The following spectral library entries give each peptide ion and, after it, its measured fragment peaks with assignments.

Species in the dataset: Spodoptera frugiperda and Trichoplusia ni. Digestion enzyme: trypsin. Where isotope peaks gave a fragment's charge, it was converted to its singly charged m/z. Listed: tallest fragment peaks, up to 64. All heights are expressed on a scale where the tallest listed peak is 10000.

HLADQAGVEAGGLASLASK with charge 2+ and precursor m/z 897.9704
136.076 / 2703
147.113 / 840 (y1)
155.081 / 442
201.123 / 1973 (internal SL)
211.107 / 499
216.134 / 714 (y2-H2O)
223.156 / 4497 (a2)
228.135 / 2964 (internal AGV)
234.145 / 2871 (y2)
251.151 / 5308 (b2)
304.177 / 2078 (b3-H2O)
305.183 / 2610 (y3)
437.216 / 1945 (b4)
505.301 / 2297 (y5)
554.266 / 701
565.275 / 724 (b5)
636.311 / 637 (b6)
693.340 / 720 (b7)
792.406 / 2191 (b8)
803.461 / 923 (y9)
874.497 / 1175 (y10)
921.441 / 1248 (b9)
992.471 / 1190 (b10)
1003.537 / 1178 (y11)
1044.704 / 705
1076.560 / 662
1081.552 / 810
1106.527 / 3525 (b12)
1159.639 / 3257 (y13)
1162.574 / 803
1163.605 / 979
1164.584 / 2791
1228.600 / 1015
1230.660 / 729 (y14)
1231.651 / 864
1359.706 / 783
1544.779 / 2222 (y17)
1545.805 / 1957
1594.731 / 733
1794.940 / 10000 (precursor)
Probability: 99%

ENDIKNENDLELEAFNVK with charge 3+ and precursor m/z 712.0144
120.081 / 2009 (immonium F)
124.087 / 2418
129.103 / 1455 (y1-H2O)
130.086 / 536 (y1-NH3)
136.076 / 1115
147.113 / 2278 (y1)
171.282 / 559
197.130 / 773
201.124 / 993
209.103 / 1124
215.140 / 1267 (internal LE-CO)
226.083 / 1316 (b2-H2O)
229.571 / 606
243.135 / 1340 (internal LE)
244.093 / 2147 (b2)
246.182 / 654 (y2)
261.124 / 707
262.119 / 1080 (internal FN)
281.123 / 1113
306.063 / 635
306.107 / 640
338.147 / 3301
341.110 / 3645 (b3-H2O)
343.200 / 1057 (y3-NH3)
359.121 / 1116 (b3)
360.225 / 2892 (y3)
372.169 / 2193
397.690 / 743
426.199 / 3454
454.190 / 768 (b4-H2O)
472.207 / 753 (b4)
507.293 / 3232 (y4)
536.733 / 742 (b9 2+)
548.283 / 5947
578.330 / 6766 (y5)
584.235 / 898
601.260 / 2762
618.582 / 816
683.346 / 4745
684.362 / 4135
689.368 / 992 (y6-H2O)
694.339 / 1090
697.309 / 1184 (b6-NH3)
704.372 / 929
707.372 / 8865 (y6)
714.345 / 1020 (b6)
790.416 / 1213
820.460 / 9730 (y7)
843.387 / 1218 (b7)
931.506 / 988
937.477 / 1076 (y16-NH3 2+)
949.499 / 10000 (y8)
957.452 / 791
959.497 / 880
997.486 / 717
1012.021 / 695
1051.519 / 924
1054.447 / 5936 (b9-H2O)
1056.433 / 993
1062.590 / 1016 (y9)
1072.459 / 4638 (b9)
1165.569 / 1371
1250.622 / 771
1778.930 / 3337
Probability: 99%

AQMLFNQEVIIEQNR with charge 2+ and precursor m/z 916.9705
135.240 / 514
136.076 / 1010
151.511 / 495
178.237 / 2295
183.077 / 1047 (b2-NH3)
185.452 / 624
200.103 / 5791 (b2)
217.135 / 678
245.132 / 672 (internal ML)
331.143 / 3420 (b3)
482.535 / 719
546.264 / 2898 (y4)
659.348 / 3533 (y5)
705.932 / 839
772.429 / 3198 (y6)
871.512 / 2727 (y7)
872.502 / 803
1000.545 / 4009 (y8)
1128.606 / 987 (y9)
1242.649 / 7349 (y10)
1389.716 / 10000 (y11)
1502.791 / 2725 (y12)
1520.065 / 860
1633.847 / 1044 (y13)
Probability: 99%